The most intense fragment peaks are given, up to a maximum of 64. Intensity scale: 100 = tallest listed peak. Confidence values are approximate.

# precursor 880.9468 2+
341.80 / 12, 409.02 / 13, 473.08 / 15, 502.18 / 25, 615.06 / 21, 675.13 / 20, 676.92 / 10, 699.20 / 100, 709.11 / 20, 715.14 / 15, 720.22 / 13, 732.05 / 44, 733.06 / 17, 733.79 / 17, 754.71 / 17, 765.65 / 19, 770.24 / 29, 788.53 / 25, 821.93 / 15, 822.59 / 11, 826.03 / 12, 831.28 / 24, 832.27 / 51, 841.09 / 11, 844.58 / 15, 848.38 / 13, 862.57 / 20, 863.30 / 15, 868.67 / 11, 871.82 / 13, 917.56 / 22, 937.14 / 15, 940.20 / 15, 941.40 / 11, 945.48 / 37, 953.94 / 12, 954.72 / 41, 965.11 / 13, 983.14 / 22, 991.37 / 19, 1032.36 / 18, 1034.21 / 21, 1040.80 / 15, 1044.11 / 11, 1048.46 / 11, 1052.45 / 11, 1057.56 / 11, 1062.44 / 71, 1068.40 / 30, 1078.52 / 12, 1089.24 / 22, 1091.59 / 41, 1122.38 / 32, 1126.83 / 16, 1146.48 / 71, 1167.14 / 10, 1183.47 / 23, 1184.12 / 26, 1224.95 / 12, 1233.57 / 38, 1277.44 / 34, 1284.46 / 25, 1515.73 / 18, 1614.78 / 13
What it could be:
1) IAIDAMGGDFAPENIVK - firm, 99%
Formula: C78H125N19O25S
Theoretical neutral mass: 1759.8815 Da
Share of listed intensity explained: 35%
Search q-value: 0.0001
Observed mass: 1759.879 Da
Fragment annotation:
mz,ion
473.08,y4+
699.20,y6+
770.24,y7+
917.56,y8+
1032.36,y9+
1089.24,y10+
1146.48,y11+
1277.44,y12+
732.05,y14++
615.06,b6+
991.37,b10+
1062.44,b11+
1515.73,b15+
1614.78,b16+
871.82,prec-H2O++

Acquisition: Digestion: trypsin. Instrument: Orbitrap Fusion Lumos, CID. Fragment tolerance: 0.5 m/z.